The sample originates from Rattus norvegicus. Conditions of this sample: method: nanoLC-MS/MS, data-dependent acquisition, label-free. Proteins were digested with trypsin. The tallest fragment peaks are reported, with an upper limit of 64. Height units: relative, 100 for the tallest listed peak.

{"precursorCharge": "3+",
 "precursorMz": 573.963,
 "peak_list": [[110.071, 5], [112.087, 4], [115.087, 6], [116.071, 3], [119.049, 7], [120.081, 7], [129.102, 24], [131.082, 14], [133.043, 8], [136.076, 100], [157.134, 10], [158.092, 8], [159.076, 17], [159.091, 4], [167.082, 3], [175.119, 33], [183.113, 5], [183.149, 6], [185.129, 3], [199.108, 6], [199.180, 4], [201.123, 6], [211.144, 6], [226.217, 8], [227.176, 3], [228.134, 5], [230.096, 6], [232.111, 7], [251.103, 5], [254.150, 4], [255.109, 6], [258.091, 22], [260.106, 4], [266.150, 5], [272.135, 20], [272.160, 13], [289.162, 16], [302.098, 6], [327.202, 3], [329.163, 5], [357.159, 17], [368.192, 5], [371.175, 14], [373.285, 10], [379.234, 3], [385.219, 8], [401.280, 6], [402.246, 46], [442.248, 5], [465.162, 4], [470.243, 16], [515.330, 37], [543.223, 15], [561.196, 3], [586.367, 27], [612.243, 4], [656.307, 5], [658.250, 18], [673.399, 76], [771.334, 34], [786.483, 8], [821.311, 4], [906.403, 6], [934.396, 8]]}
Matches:
#1 LPC(cam)VE(cam)DYLSAILNR, 80%
#2 LPC(cam)VED(cam)YLSAILNR, 10%
Source protein: Albumin (Alb, P02770)
Organism: Rattus norvegicus
Neutral mass: 1718.867 Da
Fragment matches under the best match: {"112.087": "immonium R-NH3", "131.082": "internal-SA-CO", "133.043": "immonium C(cam)", "136.076": "immonium Y", "157.134": "internal-AI-CO", "158.092": "y1-NH3", "159.076": "internal-SA", "175.119": "y1", "183.113": "internal-LS-H2O", "183.149": "a2", "185.129": "internal-AI", "199.180": "internal-IL-CO", "201.123": "internal-LS", "211.144": "b2", "227.176": "internal-IL", "228.134": "internal-LN", "230.096": "internal-PC(cam)-CO", "232.111": "internal-C(cam)V-CO", "254.150": "internal-LSA-H2O", "258.091": "internal-PC(cam)", "260.106": "internal-C(cam)V", "272.135": "y2-NH3", "272.160": "internal-LSA", "289.162": "y2", "302.098": "internal-E(cam)D", "357.159": "internal-PC(cam)V", "371.175": "b3", "385.219": "y3-NH3", "402.246": "y3", "442.248": "a4", "465.162": "internal-E(cam)DY", "470.243": "b4", "515.330": "y4", "543.223": "internal-PC(cam)VE(cam)", "561.196": "internal-C(cam)VE(cam)D", "586.367": "y5", "656.307": "b5", "658.250": "internal-PC(cam)VE(cam)D", "673.399": "y6", "771.334": "b6", "786.483": "y7", "821.311": "internal-PC(cam)VE(cam)DY", "906.403": "a7", "934.396": "b7"}